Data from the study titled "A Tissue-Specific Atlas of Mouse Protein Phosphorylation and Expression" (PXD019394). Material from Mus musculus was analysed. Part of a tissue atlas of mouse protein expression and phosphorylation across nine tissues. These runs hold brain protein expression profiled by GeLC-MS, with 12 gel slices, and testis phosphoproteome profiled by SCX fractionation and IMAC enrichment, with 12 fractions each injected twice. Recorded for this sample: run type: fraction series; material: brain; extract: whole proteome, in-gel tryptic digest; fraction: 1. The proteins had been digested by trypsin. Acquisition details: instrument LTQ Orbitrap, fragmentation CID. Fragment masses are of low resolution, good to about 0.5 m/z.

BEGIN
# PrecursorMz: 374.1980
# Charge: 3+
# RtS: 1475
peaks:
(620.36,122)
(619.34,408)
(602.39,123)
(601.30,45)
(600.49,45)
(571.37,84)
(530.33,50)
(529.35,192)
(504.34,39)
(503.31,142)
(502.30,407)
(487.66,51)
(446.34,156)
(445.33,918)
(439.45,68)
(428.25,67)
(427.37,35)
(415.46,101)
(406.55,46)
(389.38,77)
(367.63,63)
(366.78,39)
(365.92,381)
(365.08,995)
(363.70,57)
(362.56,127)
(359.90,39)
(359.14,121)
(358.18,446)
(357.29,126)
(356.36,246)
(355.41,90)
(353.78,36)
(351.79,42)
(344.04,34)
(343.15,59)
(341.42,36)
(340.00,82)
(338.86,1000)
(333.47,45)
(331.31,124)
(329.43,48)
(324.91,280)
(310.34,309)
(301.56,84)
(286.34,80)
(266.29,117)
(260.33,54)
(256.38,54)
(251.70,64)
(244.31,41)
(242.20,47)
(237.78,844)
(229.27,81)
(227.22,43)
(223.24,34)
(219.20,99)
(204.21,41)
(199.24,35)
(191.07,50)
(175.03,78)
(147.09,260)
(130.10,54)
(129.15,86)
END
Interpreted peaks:
| m/z | ion |
|---|---|
| 147.09 | y1 |
| 244.31 | y2 |
| 331.31 | y3 |
| 445.33 | y4 |
| 223.24 | y4(2+) |
| 619.34 | y5 |
| 310.34 | y5(2+) |
| 415.46 | y7(2+) |
| 389.38 | b3 |
| 502.30 | b4 |
| 251.70 | b4(2+) |
| 338.86 | b5(2+) |
| 129.15 | y1-H2O |
| 227.22 | y2-NH3 |
| 446.34 | y4 isotope |
| 503.31 | b4 isotope |
| 620.36 | y5 isotope |
Peptide matches:
  KYPIC[Propionamide]NSPK (very likely)
Modifications: propionamide on C5
Monoisotopic mass: 1119.5747 Da
Share of listed intensity explained: 42%
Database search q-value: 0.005
Protein's organism: Mus musculus